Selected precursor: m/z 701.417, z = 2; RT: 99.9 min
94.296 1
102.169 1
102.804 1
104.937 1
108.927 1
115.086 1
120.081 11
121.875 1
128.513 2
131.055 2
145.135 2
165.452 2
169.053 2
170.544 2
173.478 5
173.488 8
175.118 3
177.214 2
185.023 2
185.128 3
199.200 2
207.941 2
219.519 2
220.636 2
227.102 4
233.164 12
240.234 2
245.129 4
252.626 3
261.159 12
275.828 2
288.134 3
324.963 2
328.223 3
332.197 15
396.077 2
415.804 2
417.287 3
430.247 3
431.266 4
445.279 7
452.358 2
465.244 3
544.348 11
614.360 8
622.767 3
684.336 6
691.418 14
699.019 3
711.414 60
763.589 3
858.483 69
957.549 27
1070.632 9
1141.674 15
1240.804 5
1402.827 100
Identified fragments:
y1: 175.118
y5: 614.360
y6: 711.414
y7: 858.483
y8: 957.549
y9: 1070.632
y10: 1141.674
b2: 261.159
b3: 332.197
b4: 445.279
b5: 544.348
b6: 691.418
a2: 233.164
a4: 417.287
internal LA: 185.128
internal FP: 245.129
internal ALVF: 431.266
imm. F: 120.081
Candidates:
1. FLALVFPPLTQR (prob. 0.99)
Molecular formula: C69H108N16O15
Theoretical neutral mass: 1400.8180 Da
Source protein: GPI-anchor transamidase component GPAA1 (GPAA1, O43292)
Position in protein: 36-47
Order taken from the database: F1-L2, P8-Q11

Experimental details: organism=Homo sapiens. Experimental condition: run type: fraction series; strain: SK-N-MC expressing HLA-A*02:01; material: cells; health: Ewing sarcoma; treatment: untreated; extract: HLA class I peptides (bb7.2 immunoprecipitation); fraction: 5. No protease digestion was performed before the peptides were measured. MS used: Orbitrap Fusion.